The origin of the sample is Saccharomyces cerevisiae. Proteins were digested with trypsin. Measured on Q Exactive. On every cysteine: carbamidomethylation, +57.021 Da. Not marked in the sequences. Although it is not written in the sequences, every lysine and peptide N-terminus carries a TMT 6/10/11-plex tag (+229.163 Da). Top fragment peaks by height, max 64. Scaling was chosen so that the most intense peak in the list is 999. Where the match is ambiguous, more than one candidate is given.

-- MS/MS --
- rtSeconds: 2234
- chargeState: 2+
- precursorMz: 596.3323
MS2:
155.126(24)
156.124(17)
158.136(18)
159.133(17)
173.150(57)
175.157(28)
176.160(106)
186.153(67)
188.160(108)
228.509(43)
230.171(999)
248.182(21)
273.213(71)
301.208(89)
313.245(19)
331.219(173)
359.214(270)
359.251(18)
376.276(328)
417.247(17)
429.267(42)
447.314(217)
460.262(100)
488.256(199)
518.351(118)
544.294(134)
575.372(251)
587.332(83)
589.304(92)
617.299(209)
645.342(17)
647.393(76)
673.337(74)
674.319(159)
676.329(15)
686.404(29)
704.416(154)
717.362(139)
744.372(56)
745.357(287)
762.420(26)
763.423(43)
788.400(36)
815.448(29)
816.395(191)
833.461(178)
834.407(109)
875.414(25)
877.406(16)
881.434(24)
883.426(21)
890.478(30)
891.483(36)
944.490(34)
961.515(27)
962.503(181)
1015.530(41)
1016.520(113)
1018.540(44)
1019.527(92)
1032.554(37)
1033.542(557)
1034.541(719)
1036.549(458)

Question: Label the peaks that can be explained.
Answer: 230.171 -> cleaved tag | 331.219 -> a(1) | 359.214 -> b(1) | 359.251 -> y(1)-NH3 | 376.276 -> y(1) | 447.314 -> y(2) | 460.262 -> a(2) | 488.256 -> b(2) | 518.351 -> y(3) | 575.372 -> y(4) | 587.332 -> prec-H2O++ | 589.304 -> a(3) | 617.299 -> b(3) | 674.319 -> b(4) | 686.404 -> y(5)-H2O | 704.416 -> y(5) | 717.362 -> a(5) | 745.357 -> b(5) | 788.400 -> a(6) | 815.448 -> y(6)-H2O | 816.395 -> b(6) | 833.461 -> y(6)

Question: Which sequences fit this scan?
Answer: EEEGAAK
Certainty: very high, 99%

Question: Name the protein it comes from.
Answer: Polyadenylate-binding protein, cytoplasmic and nuclear (PAB1, P04147), residues 174 to 180.

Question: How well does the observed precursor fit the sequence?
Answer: Error in ppm: -4.0 (calculated m/z 596.3347).